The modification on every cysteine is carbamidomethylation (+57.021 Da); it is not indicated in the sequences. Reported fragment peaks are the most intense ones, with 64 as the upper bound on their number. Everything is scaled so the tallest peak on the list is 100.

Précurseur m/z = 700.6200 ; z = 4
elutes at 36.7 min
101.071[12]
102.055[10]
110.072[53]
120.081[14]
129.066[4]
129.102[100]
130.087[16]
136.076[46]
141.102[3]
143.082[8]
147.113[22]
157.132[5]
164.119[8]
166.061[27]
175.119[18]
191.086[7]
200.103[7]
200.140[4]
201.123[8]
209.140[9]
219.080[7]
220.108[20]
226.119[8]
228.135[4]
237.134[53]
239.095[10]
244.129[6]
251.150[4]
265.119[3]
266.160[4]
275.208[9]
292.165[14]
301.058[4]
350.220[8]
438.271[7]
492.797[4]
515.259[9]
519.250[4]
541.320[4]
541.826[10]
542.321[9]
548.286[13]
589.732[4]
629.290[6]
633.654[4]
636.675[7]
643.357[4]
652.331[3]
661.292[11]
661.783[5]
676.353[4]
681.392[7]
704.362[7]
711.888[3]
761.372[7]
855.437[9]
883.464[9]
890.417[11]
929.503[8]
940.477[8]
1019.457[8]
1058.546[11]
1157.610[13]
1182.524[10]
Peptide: VHLDKAQQNN[+0.9840]VEHKVETFSGVYKK
Confidence in the match: 0.50
Other possibilities: VHLDKAQQNNVEHKVETFSGVYKK picked at isotope +1 - 0.35; VHLDKAQQN[+0.9840]NVEHKVETFSGVYKK - 0.10
Protein: Small ribosomal subunit protein eS7 (RPS7, P62081); Organism: Homo sapiens; Measured neutral mass: 2798.451 Da
Annotation (first sequence): imm Q = 101.07; imm E = 102.06; imm H = 110.07; imm F = 120.08; y1-H2O = 129.10; y1-NH3 = 130.09; imm Y = 136.08; y1 = 147.11; internal-AQ = 200.10; internal-KA = 200.14; a2 = 209.14; b2 = 237.13; internal-DK = 244.13; internal-HL = 251.15; internal-HK = 266.16; y2 = 275.21; internal-YK = 292.17; b3 = 350.22; y3 = 438.27; b14³⁺ = 548.29; y11²⁺ = 643.36; y6 = 681.39; y12²⁺ = 711.89; y15²⁺ = 883.46; y8 = 929.50; y16²⁺ = 940.48; y9 = 1058.55; y10 = 1157.61

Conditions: The sample is from Homo sapiens. Conditions of this sample: material: peripheral blood mononuclear cells; treatment: inflammatory stimulation; extract: cytoplasmic protein fraction; method: Q Exactive, shotgun LC-MS/MS. Proteolytic enzyme: trypsin. Note that fragmentation was by HCD.